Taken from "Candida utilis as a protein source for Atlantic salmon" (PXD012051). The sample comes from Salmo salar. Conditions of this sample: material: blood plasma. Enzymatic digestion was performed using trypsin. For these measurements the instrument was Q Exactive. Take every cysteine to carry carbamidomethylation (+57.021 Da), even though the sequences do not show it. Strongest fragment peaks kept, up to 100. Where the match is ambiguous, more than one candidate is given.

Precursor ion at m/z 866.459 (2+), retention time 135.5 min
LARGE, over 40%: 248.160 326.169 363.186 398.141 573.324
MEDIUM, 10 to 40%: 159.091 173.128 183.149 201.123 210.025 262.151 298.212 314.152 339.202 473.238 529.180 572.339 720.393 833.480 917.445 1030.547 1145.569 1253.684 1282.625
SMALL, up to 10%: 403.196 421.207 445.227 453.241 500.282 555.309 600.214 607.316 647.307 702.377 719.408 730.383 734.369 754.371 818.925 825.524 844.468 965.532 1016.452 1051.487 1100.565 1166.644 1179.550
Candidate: ISMFSGYLLFPIN(+0.98)TK
Reliability: 99%
Mods: deamidation on N13; Elemental formula: C83H126N16O22S; From protein: Cerebellin-2 (LOC123727253, A0ABM3CYA5); Location: 215-229; Residues whose order the peaks leave open: I1-S2, M3-F4, Y7-L8, P11-I12, T14-K15
Fragment assignments: [(248.160, "y2"), (363.186, "y3"), (573.324, "y5"), (720.393, "y6"), (833.480, "y7"), (555.309, "y9^2"), (1166.644, "y10"), (1253.684, "y11"), (201.123, "b2"), (702.377, "y6-H2O"), (314.152, "b3-H2O"), (173.128, "a2"), (326.169, "internal-PIN(+0.98)"), (421.207, "internal-SGYL"), (473.238, "internal-FPIN(+0.98)")]